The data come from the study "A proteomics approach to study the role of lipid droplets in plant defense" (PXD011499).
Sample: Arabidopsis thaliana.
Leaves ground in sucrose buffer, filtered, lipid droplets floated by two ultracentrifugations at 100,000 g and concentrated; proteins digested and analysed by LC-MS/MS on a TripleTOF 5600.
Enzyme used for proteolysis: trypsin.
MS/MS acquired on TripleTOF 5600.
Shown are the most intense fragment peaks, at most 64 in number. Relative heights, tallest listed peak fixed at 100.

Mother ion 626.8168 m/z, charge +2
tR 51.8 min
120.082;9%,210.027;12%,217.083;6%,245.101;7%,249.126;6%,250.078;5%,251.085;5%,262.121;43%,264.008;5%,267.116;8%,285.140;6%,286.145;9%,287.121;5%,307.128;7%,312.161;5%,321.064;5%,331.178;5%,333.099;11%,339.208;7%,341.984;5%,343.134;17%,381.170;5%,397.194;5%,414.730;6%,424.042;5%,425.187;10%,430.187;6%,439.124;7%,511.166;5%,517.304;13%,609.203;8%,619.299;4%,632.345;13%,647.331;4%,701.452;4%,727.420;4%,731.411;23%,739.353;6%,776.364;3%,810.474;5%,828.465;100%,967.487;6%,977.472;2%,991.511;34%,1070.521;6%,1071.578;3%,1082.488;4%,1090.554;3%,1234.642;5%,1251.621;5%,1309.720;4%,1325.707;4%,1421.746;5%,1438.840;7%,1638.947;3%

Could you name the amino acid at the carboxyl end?
It is arginine (R).

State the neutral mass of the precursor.
Result 1251.619 Da; calc: (m/z − 1.00728) × 2.

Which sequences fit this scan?
1) FNYPVDSVGVR, probability 99%

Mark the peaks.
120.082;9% imm(F),210.027;12% n/a,217.083;6% n/a,245.101;7% n/a,249.126;6% n/a,250.078;5% n/a,251.085;5% n/a,262.121;43% b2,264.008;5% n/a,267.116;8% n/a,285.140;6% n/a,286.145;9% n/a,287.121;5% n/a,307.128;7% n/a,312.161;5% n/a,321.064;5% n/a,331.178;5% n/a,333.099;11% n/a,339.208;7% n/a,341.984;5% n/a,343.134;17% n/a,381.170;5% n/a,397.194;5% a3,414.730;6% y8²⁺,424.042;5% n/a,425.187;10% b3,430.187;6% n/a,439.124;7% n/a,511.166;5% n/a,517.304;13% y5,609.203;8% n/a,619.299;4% n/a,632.345;13% y6,647.331;4% n/a,701.452;4% n/a,727.420;4% n/a,731.411;23% y7,739.353;6% n/a,776.364;3% n/a,810.474;5% n/a,828.465;100% y8,967.487;6% n/a,977.472;2% n/a,991.511;34% y9,1070.521;6% n/a,1071.578;3% n/a,1082.488;4% n/a,1090.554;3% n/a,1234.642;5% n/a,1251.621;5% n/a,1309.720;4% n/a,1325.707;4% n/a,1421.746;5% n/a,1438.840;7% n/a,1638.947;3% n/a

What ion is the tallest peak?
m/z 828.465 represents y8, namely the last 8 residues (PVDSVGVR), charge 1+.

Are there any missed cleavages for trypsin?
Missed cleavages: none.

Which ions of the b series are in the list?
b2 and b3.